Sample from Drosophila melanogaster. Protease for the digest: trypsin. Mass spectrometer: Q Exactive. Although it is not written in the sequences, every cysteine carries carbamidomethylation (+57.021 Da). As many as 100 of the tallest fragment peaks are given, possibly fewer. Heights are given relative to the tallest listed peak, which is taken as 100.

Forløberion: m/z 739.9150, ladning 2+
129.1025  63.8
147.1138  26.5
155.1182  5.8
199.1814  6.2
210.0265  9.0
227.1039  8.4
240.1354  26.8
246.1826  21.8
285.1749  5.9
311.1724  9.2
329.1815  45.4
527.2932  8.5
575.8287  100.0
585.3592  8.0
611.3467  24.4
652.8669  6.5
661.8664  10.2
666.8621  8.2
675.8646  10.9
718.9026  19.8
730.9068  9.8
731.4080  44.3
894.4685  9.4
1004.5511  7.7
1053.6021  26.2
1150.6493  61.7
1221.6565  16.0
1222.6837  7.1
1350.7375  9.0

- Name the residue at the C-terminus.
  K (lysine).

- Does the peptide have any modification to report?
  No, none.

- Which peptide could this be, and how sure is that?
  KEAPPNEKPEIVK
Conf.: very strong, 99%

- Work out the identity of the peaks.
  y1-H2O (129.1025) | y1 (147.1138) | int PE (227.1039) | b2-H2O (240.1354) | y2 (246.1826) | b3-H2O (311.1724) | b3 (329.1815) | y9(2+) (527.2932) | y10(2+) (575.8287) | y5 (585.3592) | y11(2+) (611.3467) | b12(2+) (666.8621) | y12(2+) (675.8646) | prec-H2O(2+) (730.9068) | prec-NH3(2+) (731.4080) | b8 (894.4685) | y9 (1053.6021) | y10 (1150.6493) | y12 (1350.7375)